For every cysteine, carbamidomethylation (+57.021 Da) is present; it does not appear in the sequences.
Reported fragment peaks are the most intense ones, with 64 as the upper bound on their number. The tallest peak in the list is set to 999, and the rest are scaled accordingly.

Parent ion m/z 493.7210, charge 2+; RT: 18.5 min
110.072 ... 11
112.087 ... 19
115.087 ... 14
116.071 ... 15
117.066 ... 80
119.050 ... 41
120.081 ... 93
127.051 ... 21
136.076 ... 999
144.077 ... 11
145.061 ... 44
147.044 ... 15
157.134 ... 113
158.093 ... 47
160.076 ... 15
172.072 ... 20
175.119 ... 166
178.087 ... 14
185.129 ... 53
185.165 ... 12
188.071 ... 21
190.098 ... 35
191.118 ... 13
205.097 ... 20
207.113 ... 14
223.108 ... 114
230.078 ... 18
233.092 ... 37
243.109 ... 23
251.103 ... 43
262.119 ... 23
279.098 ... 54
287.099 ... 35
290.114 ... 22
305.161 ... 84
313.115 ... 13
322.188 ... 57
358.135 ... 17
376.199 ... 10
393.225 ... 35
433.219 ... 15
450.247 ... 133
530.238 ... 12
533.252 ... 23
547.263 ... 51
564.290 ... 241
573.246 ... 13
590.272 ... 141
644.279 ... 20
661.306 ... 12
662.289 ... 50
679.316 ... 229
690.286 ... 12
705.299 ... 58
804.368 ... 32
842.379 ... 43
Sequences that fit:
1. GSYDNGAFR: firm, 99%
Mods: none
Precursor error: +2.1 ppm
Intensity explained: 79%
Bond coverage: 7 of 8
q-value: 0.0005
Residues whose order the peaks leave open: G1-S2
Assigned peaks:
112.087: imm. R-NH3
117.066: a2
120.081: imm. F
127.051: b2-H2O
136.076: imm. Y
144.077: NG-CO internal
145.061: b2
158.093: y1-NH3
172.072: NG internal
175.119: y1
223.108: SY-CO internal
230.078: DN internal
233.092: SY-H2O internal
243.109: NGA internal
251.103: SY internal
279.098: YD internal
287.099: DNG internal
290.114: b3-H2O
305.161: y2-NH3
322.188: y2
358.135: DNGA internal
376.199: y3-NH3
393.225: y3
433.219: y4-NH3
450.247: y4
547.263: y5-NH3
564.290: y5
661.306: y6-H2O
662.289: y6-NH3
679.316: y6
842.379: y7

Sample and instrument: enzyme=trypsin. The instrument used was Q Exactive.